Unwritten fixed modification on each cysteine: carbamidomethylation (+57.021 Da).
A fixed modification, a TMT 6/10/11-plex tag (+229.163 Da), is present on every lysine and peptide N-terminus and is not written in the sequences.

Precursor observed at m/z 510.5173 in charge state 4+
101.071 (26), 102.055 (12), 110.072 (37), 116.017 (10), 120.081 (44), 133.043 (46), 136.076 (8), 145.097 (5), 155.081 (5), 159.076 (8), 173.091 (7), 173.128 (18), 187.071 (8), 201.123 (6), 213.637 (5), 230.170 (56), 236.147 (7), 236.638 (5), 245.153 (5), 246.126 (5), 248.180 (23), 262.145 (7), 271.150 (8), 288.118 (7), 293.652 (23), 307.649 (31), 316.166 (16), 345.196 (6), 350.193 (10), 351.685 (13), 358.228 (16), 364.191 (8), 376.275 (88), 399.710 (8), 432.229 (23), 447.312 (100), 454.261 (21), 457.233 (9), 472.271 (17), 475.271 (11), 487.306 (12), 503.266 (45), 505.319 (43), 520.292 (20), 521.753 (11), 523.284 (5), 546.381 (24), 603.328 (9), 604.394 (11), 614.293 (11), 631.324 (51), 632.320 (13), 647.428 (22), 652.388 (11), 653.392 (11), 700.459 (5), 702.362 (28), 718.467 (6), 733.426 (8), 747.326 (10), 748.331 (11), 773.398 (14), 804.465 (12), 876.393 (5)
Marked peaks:
376.275  y1 +K
447.312  y2 +A
546.381  y3 +V
647.428  y4 +T
718.467  y5 +A
345.196  b1 +D
432.229  b2 +S
503.266  b3 +A
631.324  b4 +Q
702.362  b5 +A
773.398  b6 +A
700.459  y5-H2O
614.293  b4-NH3
475.271  a3
603.328  a4
288.118  internal-TGE
101.071  immonium Q
102.055  immonium E
133.043  immonium C(cam)
230.170  intact tag
Candidate: DSAQAATGECTATVAK
Certainty: very strong, 99%
Close rivals: none found
Share of listed intensity explained: 50%; From protein: Kininogen-1 (KNG1, P01044); Residues: 97-112; Organism: Bos taurus; Order taken from the database: T7-T11

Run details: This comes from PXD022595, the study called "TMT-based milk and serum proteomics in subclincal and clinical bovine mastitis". Source species: Bos taurus. Sample conditions: material: serum. Digested with trypsin. Instrument for these spectra: Q Exactive.